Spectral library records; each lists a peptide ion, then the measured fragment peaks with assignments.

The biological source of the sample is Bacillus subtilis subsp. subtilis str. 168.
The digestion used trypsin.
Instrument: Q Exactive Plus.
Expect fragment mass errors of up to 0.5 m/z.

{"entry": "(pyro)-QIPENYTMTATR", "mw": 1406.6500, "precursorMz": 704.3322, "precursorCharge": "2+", "mass_to_charge": [592.37, 583.38, 728.48, 660.38, 448.23, 942.27, 579.47, 960.21, 957.76, 1061.31, 341.30, 593.13, 680.60, 811.27, 628.61, 829.42, 574.92, 669.46, 584.09, 648.48, 1114.24, 662.54, 1132.49, 864.52, 668.64, 508.11, 843.44, 565.48, 347.38, 763.39, 1233.43, 1043.34, 762.61, 760.53, 378.64, 992.90, 1069.65, 939.71, 276.03, 533.98, 1133.83, 476.41, 825.80, 991.36, 527.16], "h": [100, 18, 10, 8, 7, 7, 6, 6, 5, 5, 4, 4, 4, 4, 4, 4, 3, 3, 3, 3, 3, 3, 3, 2, 2, 2, 2, 2, 2, 2, 2, 2, 1, 1, 1, 1, 1, 1, 1, 1, 1, 1, 1, 1, 1], "assignment": ["y10^2", "y10-H2O^2", "b6", "", "y4", "b8-H2O", "y5", "", "", "b9", "", "", "", "b7-H2O", "", "b7", "", "", "", "", "", "y6-H2O", "b10", "", "", "", "y7", "", "", "", "", "", "", "", "", "", "", "", "", "", "", "", "", "", ""]}
Estimated probability: 99%